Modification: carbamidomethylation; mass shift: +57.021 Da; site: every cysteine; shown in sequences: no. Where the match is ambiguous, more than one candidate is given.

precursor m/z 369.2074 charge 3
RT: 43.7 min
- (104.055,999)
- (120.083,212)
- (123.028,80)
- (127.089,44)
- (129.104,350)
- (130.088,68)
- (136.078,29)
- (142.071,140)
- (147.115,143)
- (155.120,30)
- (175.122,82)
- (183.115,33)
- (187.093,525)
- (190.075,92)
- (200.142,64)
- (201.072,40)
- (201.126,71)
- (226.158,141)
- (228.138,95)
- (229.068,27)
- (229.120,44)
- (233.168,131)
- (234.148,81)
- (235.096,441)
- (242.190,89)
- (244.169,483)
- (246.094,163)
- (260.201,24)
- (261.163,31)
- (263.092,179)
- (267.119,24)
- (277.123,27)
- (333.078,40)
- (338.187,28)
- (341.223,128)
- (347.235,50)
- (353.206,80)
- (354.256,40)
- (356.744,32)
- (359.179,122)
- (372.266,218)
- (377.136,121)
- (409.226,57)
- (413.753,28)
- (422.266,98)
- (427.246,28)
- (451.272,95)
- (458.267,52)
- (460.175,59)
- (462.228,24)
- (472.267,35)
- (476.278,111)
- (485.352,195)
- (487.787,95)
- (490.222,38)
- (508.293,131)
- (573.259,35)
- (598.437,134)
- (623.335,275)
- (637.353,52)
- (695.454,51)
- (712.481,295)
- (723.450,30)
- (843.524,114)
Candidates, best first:
#1 MMMNLLKPK | 99%
Mods: none; Precursor error: +13.2 ppm; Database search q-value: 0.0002; Protein match: Ribonuclease J (rnjB, A0A1D2KR52); Residues: 378-386; Taxon: Brochothrix thermosphacta
Fragment assignments: y1 at 147.115 | y2 at 244.169 | y3 at 372.266 | y4 at 485.352 | y5 at 598.437 | y6 at 712.481 | y6^2 at 356.744 | y7 at 843.524 | y7^2 at 422.266 | y8^2 at 487.787 | b2 at 263.092 | y1-H2O at 129.104 | y1-NH3 at 130.088 | y2-H2O at 226.158 | y3-H2O at 354.256 | y6-NH3 at 695.454 | y7-NH3^2 at 413.753 | a2 at 235.096 | internal NL-CO at 200.142 | internal NL at 228.138 | internal LK at 242.190 | internal MN at 246.094 | internal NLL at 341.223 | internal MNL at 359.179 | internal MMN at 377.136 | internal MNLL at 472.267 | internal MMNL at 490.222 | immonium M at 104.055

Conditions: Sample conditions: material: bacterial cells; medium: meat simulation medium; time: exponential growth phase. For digestion, trypsin was used. The peptide ions were fragmented by HCD; the mass spectrometer was Q Exactive HF-X.